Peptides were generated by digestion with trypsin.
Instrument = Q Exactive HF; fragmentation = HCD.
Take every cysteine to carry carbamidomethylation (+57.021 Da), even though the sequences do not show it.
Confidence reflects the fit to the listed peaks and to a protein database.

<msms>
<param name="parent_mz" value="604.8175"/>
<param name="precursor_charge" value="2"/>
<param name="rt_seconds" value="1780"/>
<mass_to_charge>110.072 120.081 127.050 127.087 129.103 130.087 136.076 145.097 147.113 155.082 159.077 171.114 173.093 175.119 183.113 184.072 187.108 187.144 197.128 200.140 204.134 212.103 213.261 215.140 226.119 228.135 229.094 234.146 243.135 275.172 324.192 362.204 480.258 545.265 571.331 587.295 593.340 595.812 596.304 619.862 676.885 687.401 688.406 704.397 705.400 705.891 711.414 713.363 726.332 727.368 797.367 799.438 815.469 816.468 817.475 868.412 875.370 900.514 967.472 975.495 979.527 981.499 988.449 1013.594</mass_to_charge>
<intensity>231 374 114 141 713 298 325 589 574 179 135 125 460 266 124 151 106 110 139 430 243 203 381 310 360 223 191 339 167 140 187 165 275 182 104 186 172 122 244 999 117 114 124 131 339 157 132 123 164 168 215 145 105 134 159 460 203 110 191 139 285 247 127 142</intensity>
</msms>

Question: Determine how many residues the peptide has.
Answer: It has 10 residues.

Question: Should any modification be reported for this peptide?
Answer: Nope.

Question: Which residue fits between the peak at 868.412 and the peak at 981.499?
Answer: Taking the difference yields 113.087, in agreement with leucine or isoleucine (L/I), residue mass 113.084.

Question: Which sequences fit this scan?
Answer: NLLDRDTFSK
Chance of being right: 99%

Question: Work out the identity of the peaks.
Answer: {"147.11": "y(1)", "234.15": "y(2)", "868.41": "y(7)", "981.50": "y(8)", "228.14": "b(2)", "727.37": "b(6)", "975.50": "b(8)", "129.10": "y(1)-H2O", "130.09": "y(1)-NH3", "324.19": "b(3)-NH3", "200.14": "a(2)", "595.81": "parent-H2O(2+)", "596.30": "parent-NH3(2+)", "120.08": "imm(F)"}